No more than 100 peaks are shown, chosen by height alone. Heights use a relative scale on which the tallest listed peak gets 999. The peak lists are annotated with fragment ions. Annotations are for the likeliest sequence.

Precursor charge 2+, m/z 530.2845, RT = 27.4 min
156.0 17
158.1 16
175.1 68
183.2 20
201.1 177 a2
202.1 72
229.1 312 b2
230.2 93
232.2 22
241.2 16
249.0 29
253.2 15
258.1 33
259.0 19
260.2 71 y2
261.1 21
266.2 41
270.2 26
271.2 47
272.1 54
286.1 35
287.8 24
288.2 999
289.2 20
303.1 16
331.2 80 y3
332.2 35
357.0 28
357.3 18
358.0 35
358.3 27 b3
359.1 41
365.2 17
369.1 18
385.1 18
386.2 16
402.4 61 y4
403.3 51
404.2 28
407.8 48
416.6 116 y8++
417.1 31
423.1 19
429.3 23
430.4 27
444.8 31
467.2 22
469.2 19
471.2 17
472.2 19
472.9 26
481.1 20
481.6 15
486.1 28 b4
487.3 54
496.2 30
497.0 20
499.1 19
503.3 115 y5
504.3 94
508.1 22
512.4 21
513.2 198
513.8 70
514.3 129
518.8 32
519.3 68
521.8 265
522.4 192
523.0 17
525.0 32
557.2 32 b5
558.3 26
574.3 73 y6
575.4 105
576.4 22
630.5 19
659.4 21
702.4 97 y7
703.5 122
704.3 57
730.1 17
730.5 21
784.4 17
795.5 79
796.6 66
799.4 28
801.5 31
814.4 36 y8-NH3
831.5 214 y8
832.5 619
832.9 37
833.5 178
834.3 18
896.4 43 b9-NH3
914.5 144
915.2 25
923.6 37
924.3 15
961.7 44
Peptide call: VEEQATAAIK, secure
Mods: none | Error: -6.0 ppm | Bonds covered: 7 of 9 | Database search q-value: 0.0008 | Protein match: Phosphofructokinase domain-containing protein (AB1Y20_001010, A0AB34K6H5) | Taxon: Prymnesium parvum | Observed mass: 1058.554 Da

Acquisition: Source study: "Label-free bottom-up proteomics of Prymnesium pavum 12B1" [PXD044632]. Organism(s): Prymnesium parvum. Lyophilized cells lysed in urea/SDS buffer, sonicated, reduced (DTT), alkylated (IAA), trypsin digested; nanoLC C18 (150 mm) 183-min gradient, Orbitrap Fusion positive mode, data-dependent HCD with ion-trap MS2. The proteins underwent trypsin digestion. Peptides were fragmented with CID and the spectra were recorded on Orbitrap Fusion. Fragment m/z values are accurate only to about 0.5.